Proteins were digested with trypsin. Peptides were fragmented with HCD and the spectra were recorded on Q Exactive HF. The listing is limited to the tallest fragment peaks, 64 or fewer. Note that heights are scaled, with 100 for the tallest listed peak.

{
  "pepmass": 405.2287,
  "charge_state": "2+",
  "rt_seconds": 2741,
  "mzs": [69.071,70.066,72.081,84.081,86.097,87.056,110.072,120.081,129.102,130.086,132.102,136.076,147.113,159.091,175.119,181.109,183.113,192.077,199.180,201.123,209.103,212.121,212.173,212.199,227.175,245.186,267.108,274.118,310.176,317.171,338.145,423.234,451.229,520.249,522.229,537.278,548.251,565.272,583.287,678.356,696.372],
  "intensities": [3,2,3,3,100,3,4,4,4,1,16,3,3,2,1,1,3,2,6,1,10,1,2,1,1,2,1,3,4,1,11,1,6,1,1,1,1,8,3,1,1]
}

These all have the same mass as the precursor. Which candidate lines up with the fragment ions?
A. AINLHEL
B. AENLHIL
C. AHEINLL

Option C.

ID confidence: 0.95
Assignments: imm. L/I (86.097) | y1 (132.102) | b3 (338.145) | b2 (209.103) | b5 (565.272) | b4 (451.229) | imm. H (110.072) | imm. N (87.056) | y2 (245.186) | HE internal (267.108) | b6 (678.356) | a2 (181.109) | a4 (423.234) | a5 (537.278) | y2-H2O (227.175) | b5-NH3 (548.251)